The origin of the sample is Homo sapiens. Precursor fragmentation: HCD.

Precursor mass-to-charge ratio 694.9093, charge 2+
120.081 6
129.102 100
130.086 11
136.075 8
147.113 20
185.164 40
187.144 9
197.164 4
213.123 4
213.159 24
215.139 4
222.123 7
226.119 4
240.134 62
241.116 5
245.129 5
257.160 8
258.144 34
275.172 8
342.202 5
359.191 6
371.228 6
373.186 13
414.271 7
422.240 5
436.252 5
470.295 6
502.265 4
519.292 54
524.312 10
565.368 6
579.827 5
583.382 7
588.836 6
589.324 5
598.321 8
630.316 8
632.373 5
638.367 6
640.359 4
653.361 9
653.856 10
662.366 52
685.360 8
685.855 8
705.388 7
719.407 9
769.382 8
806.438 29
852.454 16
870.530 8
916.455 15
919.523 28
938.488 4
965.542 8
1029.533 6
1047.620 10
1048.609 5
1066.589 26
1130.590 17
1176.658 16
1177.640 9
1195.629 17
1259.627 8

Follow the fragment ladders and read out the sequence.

The precursor's neutral mass is 1387.804 Da, given m/z 694.9093 and charge 2+.

y ions read from the C-terminal end; the starting point is water plus a proton (19.018):
y1 147.113: +128.095 = K
y2 275.172: +128.059 = Q
y3 422.240: +147.068 = F
y4 519.292: +97.052 = P
y5 632.373: +113.081 = L/I
y6 719.407: +87.034 = S
y7 806.438: +87.031 = S
y8 919.523: +113.085 = L/I
y9 1047.620: +128.097 = K
y10 1176.658: +129.038 = E
Delta (MH+ - last y): 212.15 = a mass that would fit L/I + V

b ions read from the N-terminal end; the starting point is a proton (1.007):
b2 213.159: +212.152 = a mass that would fit L/I + V
b3 342.202: +129.043 = E
b4 470.295: +128.093 = K
b5 583.382: +113.087 = L/I
b? 870.530: +287.148 = a mass that would fit M + R

So far the sequence reads {212.152}EKLSSLPFQK, with masses in place of the unread parts. L stands for leucine or isoleucine, which have the same mass.

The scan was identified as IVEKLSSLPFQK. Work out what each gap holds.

Gap 212.152 -> IV (212.152)
Whole peptide: calculated 1387.808 Da, measured 1387.804.

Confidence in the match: 99%
Fragment assignments:
F immonium: 120.081
y1-H2O: 129.102
y1-NH3: 130.086
y1: 147.113
a2: 185.164
b2: 213.159
internal PF: 245.129
y2-H2O: 257.160
y2-NH3: 258.144
y2: 275.172
b3: 342.202
internal EKL: 371.228
internal PFQ: 373.186
y3: 422.240
b4: 470.295
y4-NH3: 502.265
y4: 519.292
y9++: 524.312
b5-H2O: 565.368
y10-H2O++: 579.827
b5: 583.382
y10++: 588.836
y5: 632.373
y11++: 638.367
y6: 719.407
y7: 806.438
b8: 870.530
y8: 919.523
y9: 1047.620
y10: 1176.658